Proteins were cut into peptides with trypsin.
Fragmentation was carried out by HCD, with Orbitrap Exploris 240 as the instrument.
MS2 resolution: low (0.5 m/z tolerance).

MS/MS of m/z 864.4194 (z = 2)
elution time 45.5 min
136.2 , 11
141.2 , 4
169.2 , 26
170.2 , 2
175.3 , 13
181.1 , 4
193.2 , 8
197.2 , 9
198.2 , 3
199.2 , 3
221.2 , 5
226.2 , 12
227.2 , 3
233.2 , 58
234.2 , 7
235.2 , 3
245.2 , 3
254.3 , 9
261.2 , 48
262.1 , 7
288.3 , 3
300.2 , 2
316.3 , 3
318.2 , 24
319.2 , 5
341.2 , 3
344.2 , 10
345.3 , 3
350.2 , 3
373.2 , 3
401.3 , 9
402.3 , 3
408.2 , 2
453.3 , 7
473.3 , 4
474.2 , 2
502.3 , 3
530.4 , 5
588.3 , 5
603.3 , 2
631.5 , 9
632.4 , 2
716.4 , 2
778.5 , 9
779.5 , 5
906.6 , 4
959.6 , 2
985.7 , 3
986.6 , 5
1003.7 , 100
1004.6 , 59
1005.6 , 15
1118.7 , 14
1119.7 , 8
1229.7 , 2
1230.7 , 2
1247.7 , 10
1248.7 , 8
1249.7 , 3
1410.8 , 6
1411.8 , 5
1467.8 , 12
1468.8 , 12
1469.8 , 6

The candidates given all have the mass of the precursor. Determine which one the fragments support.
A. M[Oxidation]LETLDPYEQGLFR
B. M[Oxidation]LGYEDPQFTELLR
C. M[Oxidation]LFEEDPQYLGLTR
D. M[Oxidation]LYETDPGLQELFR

B, i.e. M[Oxidation]LGYEDPQFTELLR. Matched b and y ions per candidate: 3 for A, 16 for B, 5 for C and 5 for D.

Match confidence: 99%
Interpreted peaks:
136.2  imm Y
175.3  y1
233.2  a2
261.2  b2
288.3  y2
300.2  b3-H2O
318.2  b3
401.3  y3
402.3  y3 isotope
453.3  a4
502.3  y8++
530.4  y4
631.5  y5
632.4  y5 isotope
778.5  y6
779.5  y6 isotope
906.6  y7
985.7  y8-H2O
986.6  y8-NH3
1003.7  y8
1004.6  y8 isotope
1118.7  y9
1119.7  y9 isotope
1229.7  y10-H2O
1247.7  y10
1248.7  y10 isotope
1410.8  y11
1411.8  y11 isotope
1467.8  y12
1468.8  y12 isotope